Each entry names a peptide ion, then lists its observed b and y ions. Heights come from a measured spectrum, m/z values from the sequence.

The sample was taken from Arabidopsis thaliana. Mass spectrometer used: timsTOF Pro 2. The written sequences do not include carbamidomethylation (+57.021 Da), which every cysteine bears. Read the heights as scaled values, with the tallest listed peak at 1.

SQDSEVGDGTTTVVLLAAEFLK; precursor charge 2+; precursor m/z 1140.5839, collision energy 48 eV
607.34; 0.694 "y5"
646.27; 1.000 "b6"
678.38; 0.811 "y6"
791.47; 0.532 "y7"
818.32; 0.685 "b8"
904.55; 0.946 "y8"
976.39; 0.667 "b10"
1003.62; 0.532 "y9"
1277.55; 0.090 "b13"
1304.78; 0.811 "y12"

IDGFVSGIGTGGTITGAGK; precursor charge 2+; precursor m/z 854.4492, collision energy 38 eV
433.21; 0.379 "b4"
433.24; 1.000 "y5"
532.28; 0.064 "b5"
619.31; 0.500 "b6"
647.37; 0.457 "y7"
676.33; 0.471 "b7"
704.39; 0.543 "y8"
761.42; 0.357 "y9"
789.41; 0.721 "b8"
846.44; 0.757 "b9"
862.46; 0.414 "y10"
919.48; 0.628 "y11"
1032.57; 0.307 "y12"
1089.59; 0.143 "y13"
1176.62; 0.579 "y14"
1275.69; 0.400 "y15"

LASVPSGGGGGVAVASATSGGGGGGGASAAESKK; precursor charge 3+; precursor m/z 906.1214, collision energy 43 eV
272.16; 1.000 "b3"
669.36; 0.601 "b8"
939.49; 0.443 "b12"
962.49; 0.135 "y11"
1125.04; 0.579 "y29(2+)"
1173.57; 0.759 "y30(2+)"
1190.58; 0.737 "y15"

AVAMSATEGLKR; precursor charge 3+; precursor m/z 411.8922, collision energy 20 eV
387.73; 1.000 "y7(2+)"
431.24; 0.522 "y8(2+)"
473.32; 0.362 "y4"
496.76; 0.496 "y9(2+)"
532.28; 0.911 "y10(2+)"
602.36; 0.402 "y5"
703.41; 0.375 "y6"
774.45; 0.634 "y7"
861.48; 0.424 "y8"
992.52; 0.393 "y9"

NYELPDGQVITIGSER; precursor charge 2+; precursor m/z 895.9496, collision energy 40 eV
278.11; 0.686 "b2"
407.16; 1.000 "b3"
448.22; 0.558 "y4"
520.24; 0.731 "b4"
561.30; 0.404 "y5"
662.35; 0.846 "y6"
732.32; 0.570 "b6"
874.50; 0.410 "y8"
1002.56; 0.295 "y9"
1016.47; 0.449 "b9"
1059.58; 1.000 "y10"
1174.61; 0.346 "y11"
1271.66; 0.590 "y12"

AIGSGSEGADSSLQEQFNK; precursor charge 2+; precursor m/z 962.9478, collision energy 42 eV
473.24; 0.837 "b6"
536.28; 1.000 "y4"
602.28; 0.783 "b7"
665.33; 0.868 "y5"
793.38; 0.744 "y6"
845.36; 0.542 "b10"
1080.53; 0.690 "y9"
1132.51; 0.457 "b13"
1195.56; 0.550 "y10"
1266.60; 0.419 "y11"
1323.62; 0.496 "y12"
1389.61; 0.465 "b15"
1539.69; 0.481 "y14"
1596.71; 0.147 "y15"

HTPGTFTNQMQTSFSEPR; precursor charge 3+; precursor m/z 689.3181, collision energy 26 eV
272.17; 0.616 "y2"
318.16; 1.000 "y5(2+)"
401.21; 0.561 "y3"
488.25; 0.626 "y4"
492.73; 0.783 "b9(2+)"
494.24; 0.242 "b5"
558.25; 0.737 "b10(2+)"
635.31; 0.485 "y5"
672.80; 0.864 "b12(2+)"
722.35; 0.510 "y6"
742.35; 0.379 "b7"
823.39; 0.510 "y7"
856.39; 0.505 "b8"
897.89; 0.646 "b16(2+)"
951.45; 0.409 "y8"
984.45; 0.141 "b9"
1082.49; 0.338 "y9"
1115.49; 0.657 "b10"

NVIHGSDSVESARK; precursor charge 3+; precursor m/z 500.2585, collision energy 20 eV
214.12; 1.000 "b2"
231.15; 0.173 "y4(2+)"
461.28; 0.602 "y4"
518.26; 0.985 "y10(2+)"
586.79; 0.173 "y11(2+)"
590.33; 0.887 "y5"
643.33; 0.646 "y12(2+)"
689.39; 0.834 "y6"
723.34; 0.947 "b7"
810.37; 0.887 "b8"
909.44; 0.797 "b9"

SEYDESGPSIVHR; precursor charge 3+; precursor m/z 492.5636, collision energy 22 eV
354.71; 0.542 "y6(2+)"
380.15; 0.662 "b3"
411.25; 0.537 "y3"
491.26; 1.000 "y9(2+)"
524.33; 0.307 "y4"
548.77; 0.990 "y10(2+)"
611.36; 0.198 "y5"
630.30; 0.588 "y11(2+)"
708.42; 0.688 "y6"
765.44; 0.458 "y7"
852.47; 0.672 "y8"
981.51; 0.333 "y9"

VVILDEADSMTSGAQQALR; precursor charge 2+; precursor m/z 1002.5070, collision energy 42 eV
288.20; 0.792 "y2"
312.23; 1.000 "b3"
359.24; 0.067 "y3"
540.34; 0.844 "b5"
615.36; 0.459 "y5"
669.38; 0.667 "b6"
686.39; 0.719 "y6"
740.42; 0.704 "b7"
743.42; 0.393 "y7"
830.45; 0.541 "y8"
855.45; 0.556 "b8"
931.50; 0.570 "y9"
1062.54; 0.200 "y10"
1149.57; 0.570 "y11"
1261.60; 0.370 "b12"
1264.59; 0.600 "y12"
1335.63; 0.141 "y13"
1464.67; 0.474 "y14"
1517.72; 0.563 "b15"

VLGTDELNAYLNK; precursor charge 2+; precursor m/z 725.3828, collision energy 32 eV
147.11; 0.064 "y1"
608.34; 0.326 "y5"
728.38; 0.305 "b7"
835.47; 1.000 "y7"
964.51; 0.716 "y8"
1180.58; 0.397 "y10"
1237.61; 0.426 "y11"

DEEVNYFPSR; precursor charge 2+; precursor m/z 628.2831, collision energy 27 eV
245.08; 0.671 "b2"
359.20; 0.610 "y3"
374.12; 1.000 "b3"
473.19; 0.646 "b4"
506.27; 0.756 "y4"
587.23; 0.530 "b5"
669.34; 0.902 "y5"
750.29; 0.457 "b6"
783.38; 1.000 "y6"
882.45; 0.933 "y7"
897.36; 0.311 "b7"
1011.49; 0.238 "y8"

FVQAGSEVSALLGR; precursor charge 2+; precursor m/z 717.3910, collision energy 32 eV
375.20; 1.000 "b3"
446.24; 0.969 "b4"
529.35; 0.469 "y5"
616.38; 0.755 "y6"
715.45; 0.602 "y7"
818.40; 0.592 "b8"
844.49; 0.296 "y8"
988.54; 0.745 "y10"
1059.58; 0.643 "y11"
1187.64; 0.388 "y12"

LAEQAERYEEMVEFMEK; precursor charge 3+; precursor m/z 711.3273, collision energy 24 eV
521.73; 0.749 "y8(2+)"
545.76; 0.861 "b9(2+)"
610.28; 0.901 "b10(2+)"
667.79; 0.742 "y10(2+)"
675.80; 0.377 "b11(2+)"
683.31; 0.576 "y5"
782.38; 0.358 "y6"
789.86; 0.556 "b13(2+)"
810.36; 0.993 "y12(2+)"
845.88; 1.000 "y13(2+)"
909.91; 0.550 "y14(2+)"
974.43; 0.404 "y15(2+)"
1009.95; 0.576 "y16(2+)"
1042.46; 0.377 "y8"
1090.52; 0.768 "b9"